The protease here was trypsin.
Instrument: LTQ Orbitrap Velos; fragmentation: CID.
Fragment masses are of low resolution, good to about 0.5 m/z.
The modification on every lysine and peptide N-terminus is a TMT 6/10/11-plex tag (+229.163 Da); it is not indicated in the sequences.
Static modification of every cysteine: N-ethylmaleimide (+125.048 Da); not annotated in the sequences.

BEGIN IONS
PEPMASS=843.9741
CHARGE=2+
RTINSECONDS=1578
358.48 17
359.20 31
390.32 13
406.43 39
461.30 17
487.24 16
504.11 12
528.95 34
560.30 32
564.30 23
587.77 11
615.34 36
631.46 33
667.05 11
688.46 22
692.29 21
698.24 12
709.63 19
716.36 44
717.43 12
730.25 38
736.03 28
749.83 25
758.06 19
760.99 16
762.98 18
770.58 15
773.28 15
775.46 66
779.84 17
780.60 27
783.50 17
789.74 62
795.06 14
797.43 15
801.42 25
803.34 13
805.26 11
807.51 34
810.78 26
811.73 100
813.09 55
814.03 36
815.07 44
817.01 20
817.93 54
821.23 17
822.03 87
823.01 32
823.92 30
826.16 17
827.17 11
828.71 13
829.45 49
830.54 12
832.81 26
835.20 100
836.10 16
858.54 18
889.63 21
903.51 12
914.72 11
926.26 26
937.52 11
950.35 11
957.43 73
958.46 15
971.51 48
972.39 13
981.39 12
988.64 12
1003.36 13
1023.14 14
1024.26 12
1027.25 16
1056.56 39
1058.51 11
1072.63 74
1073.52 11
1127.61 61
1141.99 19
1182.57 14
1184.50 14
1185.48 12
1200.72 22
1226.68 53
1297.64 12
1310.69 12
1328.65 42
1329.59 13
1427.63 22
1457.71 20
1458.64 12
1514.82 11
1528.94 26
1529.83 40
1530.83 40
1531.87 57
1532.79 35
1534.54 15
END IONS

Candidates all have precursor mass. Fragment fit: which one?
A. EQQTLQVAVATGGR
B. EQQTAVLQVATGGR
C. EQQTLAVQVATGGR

Answer: A
Series b and y, matched ions: 20 for A, 16 for B and 17 for C.

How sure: 99%
Assignments:
  835.20 p-H2O²⁺
  1072.63 y(11)
  957.43 b(6)
  1127.61 b(8)
  1226.68 b(9)
  829.45 b(5)
  971.51 y(10)
  716.36 b(4)
  1328.65 y(13)
  1056.56 b(7)
  730.25 y(8)
  615.34 b(3)
  631.46 y(7)
  560.30 y(6)
  359.20 b(1)
  801.42 a(5)
  688.46 a(4)
  1200.72 y(12)
  858.54 y(9)
  461.30 y(5)
  487.24 b(2)
  958.46 b(6) isotope
  390.32 y(4)
  972.39 y(10) isotope
  1329.59 y(13) isotope
  1310.69 y(13)-H2O
  830.54 b(5) isotope
  717.43 b(4) isotope
  1297.64 b(10)
  1073.52 y(11) isotope